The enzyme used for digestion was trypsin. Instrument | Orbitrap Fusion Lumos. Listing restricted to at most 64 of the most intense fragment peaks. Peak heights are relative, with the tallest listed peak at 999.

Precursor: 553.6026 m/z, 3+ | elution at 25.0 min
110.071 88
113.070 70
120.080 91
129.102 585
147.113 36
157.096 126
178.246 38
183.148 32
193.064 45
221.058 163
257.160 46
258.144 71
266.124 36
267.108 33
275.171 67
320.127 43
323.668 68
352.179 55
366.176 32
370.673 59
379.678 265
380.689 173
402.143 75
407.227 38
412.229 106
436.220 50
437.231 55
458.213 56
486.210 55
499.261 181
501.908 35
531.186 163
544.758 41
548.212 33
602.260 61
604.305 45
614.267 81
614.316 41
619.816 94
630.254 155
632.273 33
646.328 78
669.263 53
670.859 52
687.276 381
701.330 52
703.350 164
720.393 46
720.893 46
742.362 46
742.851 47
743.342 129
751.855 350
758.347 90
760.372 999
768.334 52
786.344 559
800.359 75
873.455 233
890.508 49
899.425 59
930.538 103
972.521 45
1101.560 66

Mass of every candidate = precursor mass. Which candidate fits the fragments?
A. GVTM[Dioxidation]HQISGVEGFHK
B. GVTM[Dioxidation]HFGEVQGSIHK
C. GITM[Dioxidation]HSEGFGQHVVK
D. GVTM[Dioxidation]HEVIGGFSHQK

D, i.e. GVTM[Dioxidation]HEVIGGFSHQK. Matches among the b and y ions: 7 for A, 7 for B, 1 for C and 22 for D.

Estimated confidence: 90%
Explained peaks: 760.372 y7 | 129.102 a2 | 786.344 b7 | 687.276 b6 | 751.855 y13^2 | 873.455 y8 | 499.261 y4 | 380.689 y7^2 | 703.350 y6 | 531.186 internal TM[Dioxidation]HE | 743.342 y7-NH3 | 157.096 b2 | 412.229 y3 | 619.816 y11^2 | 120.080 imm. F | 758.347 a7 | 110.071 imm. H | 646.328 y5 | 402.143 internal TM[Dioxidation]H | 258.144 b3 | 323.668 y5^2 | 275.171 y2 | 1101.560 y10 | 899.425 b8 | 352.179 y6^2 | 437.231 y8^2 | 669.263 b6-H2O | 701.330 y12^2 | 768.334 b7-H2O | 742.851 y13-H2O^2 | 742.362 y7-H2O | 257.160 y2-H2O | 972.521 y9 | 147.113 y1 | 266.124 internal HQ | 267.108 internal HE | 366.176 internal HEV